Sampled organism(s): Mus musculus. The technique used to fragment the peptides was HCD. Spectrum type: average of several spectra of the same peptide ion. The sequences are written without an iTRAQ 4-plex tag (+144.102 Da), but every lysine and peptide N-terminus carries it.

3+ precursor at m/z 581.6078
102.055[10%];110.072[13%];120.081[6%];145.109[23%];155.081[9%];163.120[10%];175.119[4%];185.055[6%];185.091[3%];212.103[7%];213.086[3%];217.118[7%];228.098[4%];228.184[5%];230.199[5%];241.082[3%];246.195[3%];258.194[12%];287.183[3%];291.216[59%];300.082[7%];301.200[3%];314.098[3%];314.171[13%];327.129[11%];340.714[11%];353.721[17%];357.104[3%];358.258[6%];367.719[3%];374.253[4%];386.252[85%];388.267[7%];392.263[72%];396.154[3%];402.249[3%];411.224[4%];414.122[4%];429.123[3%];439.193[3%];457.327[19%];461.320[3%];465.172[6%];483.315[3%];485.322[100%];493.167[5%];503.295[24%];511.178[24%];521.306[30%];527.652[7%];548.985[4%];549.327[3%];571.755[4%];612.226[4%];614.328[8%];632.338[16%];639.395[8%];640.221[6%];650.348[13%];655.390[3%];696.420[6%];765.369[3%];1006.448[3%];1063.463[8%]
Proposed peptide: LQVPGGDS(+79.97)DEETK
Match probability: 0.99
Elemental formula: C64[13C]6H116N17[15N]2O30P | Explained intensity: 69% | Bonds covered: 10 of 12 | Protein: Obscurin (Obscn, A2AAJ9) | Residues: 6505-6517 | Protein's organism: Mus musculus | Residues the ladder does not order: P4-G5, D7-S8
Annotation: 102.055 imm E | 145.109 tag ion | 155.081 int(PG) | 212.103 int(PGG) | 230.199 a1 | 258.194 b1 | 291.216 y1 | 327.129 int(PGGD) | 358.258 a2 | 374.253 y2-18 | 386.252 b2 | 392.263 y2 | 457.327 a3 | 485.322 b3 | 503.295 y3-18 | 521.306 y3 | 632.338 y4-18 | 639.395 b5 | 650.348 y4 | 696.420 b6 | 765.369 y5 | 1006.448 y8-98 | 1063.463 y9-98